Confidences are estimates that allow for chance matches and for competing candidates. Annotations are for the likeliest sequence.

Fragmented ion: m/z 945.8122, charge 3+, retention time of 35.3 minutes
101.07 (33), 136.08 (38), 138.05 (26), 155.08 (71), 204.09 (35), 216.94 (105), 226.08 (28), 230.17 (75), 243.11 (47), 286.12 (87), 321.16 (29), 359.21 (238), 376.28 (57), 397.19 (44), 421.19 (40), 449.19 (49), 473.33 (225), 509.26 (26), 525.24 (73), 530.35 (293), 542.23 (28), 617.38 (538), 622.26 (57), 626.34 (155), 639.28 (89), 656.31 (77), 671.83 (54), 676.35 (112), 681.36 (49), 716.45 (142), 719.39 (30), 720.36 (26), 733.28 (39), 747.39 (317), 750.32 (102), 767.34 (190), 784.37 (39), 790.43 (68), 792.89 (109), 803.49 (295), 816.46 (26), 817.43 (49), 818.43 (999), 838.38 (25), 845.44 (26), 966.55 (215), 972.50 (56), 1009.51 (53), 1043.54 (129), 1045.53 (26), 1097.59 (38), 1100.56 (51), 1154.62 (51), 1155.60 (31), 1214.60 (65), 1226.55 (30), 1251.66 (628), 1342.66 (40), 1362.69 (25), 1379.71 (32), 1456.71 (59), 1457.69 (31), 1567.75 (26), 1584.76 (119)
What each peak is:
  376.28 y1 +K[+229.1629]
  473.33 y2 +P
  530.35 y3 +G
  617.38 y4 +S
  716.45 y5 +V
  803.49 y6 +S
  966.55 y7 +Y
  1097.59 y8 +M
  1154.62 y9 +G
  1251.66 y10 +P
  626.34 y10++
  1379.71 y11 +Q
  1009.51 y18++
  359.21 b1 +[+229.1629]-E
  676.35 b4 +PGY
  747.39 b5 +A
  818.43 b6 +A
  972.50 b8 +PG
  1043.54 b9 +A
  1100.56 b10 +G
  1214.60 b11 +N
  1342.66 b12 +Q
  1456.71 b13 +N
  1584.76 b14 +Q
  1362.69 y11-NH3
  681.36 y11-H2O++
  1567.75 b14-NH3
  719.39 a5
  790.43 a6
  155.08 int. PG
  243.11 int. NQ
  286.12 int. PGM
  449.19 int. PGMY
  525.24 int. PGAGNQ
  101.07 imm. Q
  136.08 imm. Y
  230.17 tag ion
Peptide: [+229.1629]-EPGYAAPGAGNQNQPGMYSVSGPK[+229.1629] [very high, 99%]
Mods: a TMT 6/10/11-plex tag on the N-terminus and a TMT 6/10/11-plex tag on K24 | Formula: C118[13C]8H193N31[15N]2O39S | Theoretical neutral mass: 2834.4063 Da | Mass error: +3.0 ppm | Share of listed intensity explained: 80% | From protein: Lipoma-preferred partner homolog (Lpp, Q5XI07) | Location: 326-349 | Organism: Rattus norvegicus | Precursor neutral mass: 2834.415 Da

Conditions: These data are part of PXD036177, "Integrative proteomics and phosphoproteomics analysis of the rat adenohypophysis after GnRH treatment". This sample is of Rattus norvegicus origin. The sample: material: adenohypophysis; multiplexed conditions: negative control and GnRH (gonadorelin) treated. The digest was prepared with trypsin. Measured on Q Exactive HF (HCD).